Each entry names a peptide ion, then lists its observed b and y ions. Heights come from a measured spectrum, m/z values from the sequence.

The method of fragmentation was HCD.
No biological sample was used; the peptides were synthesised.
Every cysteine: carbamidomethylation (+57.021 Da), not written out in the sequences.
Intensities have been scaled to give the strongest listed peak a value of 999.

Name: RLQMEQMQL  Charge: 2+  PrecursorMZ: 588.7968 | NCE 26
(132.102, 74) y1+
(260.160, 185) y2+
(329.671, 89) b5++
(391.201, 60) y3+
(393.700, 198) b6++
(398.251, 124) b3+
(459.220, 131) b7++
(529.292, 140) b4+
(658.334, 262) b5+
(786.393, 999) b6+
(917.433, 695) b7+
(1045.492, 205) b8+

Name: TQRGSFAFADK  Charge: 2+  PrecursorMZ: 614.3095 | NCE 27
(147.113, 598) y1+
(230.114, 65) b2+
(262.140, 819) y2+
(333.177, 458) y3+
(374.690, 74) b7++
(386.215, 94) b3+
(448.225, 86) b8++
(480.245, 202) y4+
(483.743, 46) b9++
(499.756, 24) y9++
(530.268, 43) b5+
(541.257, 79) b10++
(551.282, 88) y5+
(563.786, 42) y10++
(677.337, 153) b6+
(698.351, 36) y6+
(748.374, 609) b7+
(785.383, 20) y7+
(842.404, 100) y8+
(895.442, 553) b8+
(966.479, 688) b9+
(998.505, 38) y9+
(1081.506, 999) b10+

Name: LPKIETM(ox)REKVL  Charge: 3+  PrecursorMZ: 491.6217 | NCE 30
(132.102, 210) y1+
(211.144, 133) b2+
(231.170, 77) y2+
(339.239, 102) b3+
(359.265, 19) y3+
(415.228, 13) b7++
(446.750, 51) y7++
(452.323, 37) b4+
(511.271, 104) y8++
(557.800, 51) b9++
(567.813, 410) y9++
(581.366, 15) b5+
(621.847, 201) b10++
(631.860, 660) y10++
(671.382, 188) b11++
(680.387, 999) y11++
(892.492, 27) y7+
(1021.535, 42) y8+
(1134.619, 37) y9+

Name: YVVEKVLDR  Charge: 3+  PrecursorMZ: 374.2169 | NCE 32
(175.119, 999) y1+
(263.139, 124) b2+
(290.146, 190) y2+
(315.700, 162) y5++
(362.207, 21) b3+
(380.222, 74) y6++
(403.230, 822) y3+
(429.756, 134) y7++
(479.290, 57) y8++
(502.298, 999) y4+
(630.393, 863) y5+
(759.436, 801) y6+
(858.504, 70) y7+

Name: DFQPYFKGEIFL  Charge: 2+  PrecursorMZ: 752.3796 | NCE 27
(132.102, 74) y1+
(263.103, 299) b2+
(279.170, 442) y2+
(391.161, 299) b3+
(392.254, 17) y3+
(488.214, 14) b4+
(556.756, 29) b9++
(557.303, 99) y9++
(613.298, 24) b10++
(621.332, 37) y10++
(651.277, 19) b5+
(686.832, 28) b11++
(706.413, 64) y6+
(798.346, 41) b6+
(853.482, 69) y7+
(1016.545, 43) y8+
(1112.505, 145) b9+
(1113.598, 999) y9+
(1225.589, 274) b10+
(1372.657, 13) b11+

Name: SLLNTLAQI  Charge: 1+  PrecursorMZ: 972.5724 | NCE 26
(201.123, 102) b2+
(260.160, 260) y2+
(314.207, 160) b3+
(331.198, 197) y3+
(428.250, 237) b4+
(444.282, 126) y4+
(529.298, 999) b5+
(545.329, 230) y5+
(642.382, 981) b6+
(659.372, 159) y6+
(713.419, 890) b7+
(772.456, 137) y7+
(841.478, 565) b8+

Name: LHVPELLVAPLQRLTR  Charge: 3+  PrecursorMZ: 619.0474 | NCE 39
(175.119, 433) y1+
(251.150, 999) b2+
(350.219, 317) b3+
(442.277, 48) y7++
(477.796, 56) y8++
(583.872, 78) y10++
(640.414, 161) y11++
(753.462, 846) y13++
(802.996, 322) y14++
(883.547, 71) y7+
(954.584, 78) y8+

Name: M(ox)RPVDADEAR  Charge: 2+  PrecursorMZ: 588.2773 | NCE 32
(175.119, 280) y1+
(246.156, 663) y2+
(304.144, 160) b2+
(375.199, 477) y3+
(436.709, 185) y8++
(561.263, 526) y5+
(615.292, 181) b5+
(676.290, 98) y6+
(801.356, 293) b7+
(872.411, 999) y8+
(930.399, 287) b8+

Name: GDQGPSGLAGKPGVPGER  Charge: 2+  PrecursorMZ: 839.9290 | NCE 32
(173.056, 19) b2+
(175.119, 81) y1+
(301.114, 26) b3+
(304.162, 8) y2+
(358.136, 46) b4+
(361.183, 18) y3+
(455.188, 8) b5+
(458.236, 553) y4+
(484.270, 16) y10++
(540.812, 6) y11++
(542.221, 13) b6+
(557.304, 25) y5+
(569.322, 28) y12++
(599.242, 20) b7+
(612.838, 11) y13++
(614.326, 52) y6+
(661.365, 207) y14++
(689.875, 223) y15++
(711.378, 999) y7+
(753.905, 144) y16++
(783.363, 50) b9+
(811.418, 19) y17++
(839.473, 100) y8+
(896.495, 366) y9+
(967.532, 394) y10+
(1065.532, 11) b12+
(1080.616, 90) y11+
(1137.637, 139) y12+
(1221.622, 71) b14+
(1224.670, 66) y13+
(1321.722, 118) y14+
(1378.744, 88) y15+
(1504.739, 11) b17+

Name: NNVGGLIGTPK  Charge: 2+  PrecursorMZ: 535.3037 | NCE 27
(147.113, 10) y1+
(229.093, 793) b2+
(244.166, 172) y2+
(328.162, 376) b3+
(345.213, 44) y3+
(371.727, 2) y8++
(385.183, 23) b4+
(402.235, 112) y4+
(421.261, 19) y9++
(442.204, 6) b5+
(478.282, 12) y10++
(515.319, 109) y5+
(555.289, 13) b6+
(628.403, 36) y6+
(668.373, 8) b7+
(685.424, 137) y7+
(742.446, 999) y8+
(826.442, 8) b9+
(841.514, 310) y9+
(955.557, 8) y10+

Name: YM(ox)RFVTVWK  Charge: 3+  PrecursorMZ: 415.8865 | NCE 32
(147.113, 380) y1+
(216.634, 12) y3++
(234.107, 86) b3++
(267.158, 21) y4++
(307.641, 75) b4++
(311.106, 26) b2+
(333.192, 999) y2+
(357.176, 19) b5++
(407.699, 16) b6++
(432.261, 161) y3+
(467.207, 186) b3+
(468.277, 95) y7++
(533.308, 346) y4+
(541.794, 158) y8++
(550.273, 135) b8++
(614.276, 148) b4+
(632.377, 45) y5+
(713.344, 56) b5+
(779.445, 13) y6+
(814.392, 50) b6+
(913.460, 34) b7+

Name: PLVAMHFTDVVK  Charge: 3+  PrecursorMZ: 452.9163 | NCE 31
(147.113, 968) y1+
(173.128, 43) y3++
(211.144, 774) b2+
(246.181, 349) y2+
(310.213, 230) b3+
(325.178, 288) b6++
(345.250, 277) y3+
(381.250, 413) b4+
(398.712, 69) b7++
(423.229, 772) y7++
(449.236, 54) b8++
(460.277, 107) y4+
(488.750, 333) y8++
(506.750, 999) b9++
(512.290, 180) b5+
(524.268, 563) y9++
(556.284, 76) b10++
(561.324, 426) y5+
(573.802, 958) y10++
(630.344, 539) y11++
(649.349, 137) b6+
(708.393, 734) y6+
(796.417, 31) b7+
(845.452, 407) y7+
(976.492, 151) y8+
(1012.492, 298) b9+
(1047.529, 226) y9+
(1111.560, 97) b10+